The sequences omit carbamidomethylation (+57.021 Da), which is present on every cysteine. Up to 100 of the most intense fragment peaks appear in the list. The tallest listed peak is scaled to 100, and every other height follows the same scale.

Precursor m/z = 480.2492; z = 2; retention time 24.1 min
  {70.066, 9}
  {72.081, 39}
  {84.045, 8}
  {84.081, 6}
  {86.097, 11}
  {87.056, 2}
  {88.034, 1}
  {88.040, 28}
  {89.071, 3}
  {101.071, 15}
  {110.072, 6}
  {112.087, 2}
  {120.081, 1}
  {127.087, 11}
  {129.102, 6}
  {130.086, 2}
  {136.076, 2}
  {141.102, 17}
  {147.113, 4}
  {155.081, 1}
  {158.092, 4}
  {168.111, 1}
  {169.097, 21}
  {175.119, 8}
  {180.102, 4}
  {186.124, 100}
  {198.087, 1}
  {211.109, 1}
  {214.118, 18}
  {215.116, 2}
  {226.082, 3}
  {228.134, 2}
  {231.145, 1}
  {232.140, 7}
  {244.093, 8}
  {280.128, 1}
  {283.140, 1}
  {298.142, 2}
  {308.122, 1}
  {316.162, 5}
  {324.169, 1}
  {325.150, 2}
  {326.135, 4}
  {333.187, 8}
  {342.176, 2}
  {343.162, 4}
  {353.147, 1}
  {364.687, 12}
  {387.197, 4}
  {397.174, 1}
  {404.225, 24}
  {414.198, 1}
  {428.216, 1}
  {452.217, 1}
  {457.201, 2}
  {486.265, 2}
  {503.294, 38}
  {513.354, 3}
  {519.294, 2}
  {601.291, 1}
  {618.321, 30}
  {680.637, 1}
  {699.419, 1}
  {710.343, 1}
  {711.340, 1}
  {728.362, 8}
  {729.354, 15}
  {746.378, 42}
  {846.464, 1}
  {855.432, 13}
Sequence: NVQDVATGR (99%)
PTMs: none
Formula: C38H66N14O15
Calculated mass: 958.4832 Da
Cleavages seen: 7 of 8
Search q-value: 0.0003
Precursor neutral mass: 958.484 Da
Order taken from the database: N1-V2
Peak annotations: 175.119 = y1 | 232.140 = y2 | 333.187 = y3 | 404.225 = y4 | 503.294 = y5 | 618.321 = y6 | 746.378 = y7 | 214.118 = b2 | 342.176 = b3 | 457.201 = b4 | 728.362 = b7 | 158.092 = y1-NH3 | 215.116 = y2-NH3 | 316.162 = y3-NH3 | 387.197 = y4-NH3 | 486.265 = y5-NH3 | 601.291 = y6-NH3 | 729.354 = y7-NH3 | 364.687 = y7-H2O++ | 324.169 = b3-H2O | 325.150 = b3-NH3 | 710.343 = b7-H2O | 87.056 = a1 | 186.124 = a2 | 228.134 = internal VQ | 244.093 = internal QD | 343.162 = internal VQD | 414.198 = internal QDVA | 72.081 = immonium V | 84.045 = immonium Q-NH3 | 88.040 = immonium D | 101.071 = immonium Q | 112.087 = immonium R-NH3

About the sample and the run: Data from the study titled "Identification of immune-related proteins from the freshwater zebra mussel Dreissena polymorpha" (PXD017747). The sample comes from Dreissena polymorpha. The proteins had been digested by trypsin. Analysis was carried out on Q Exactive HF.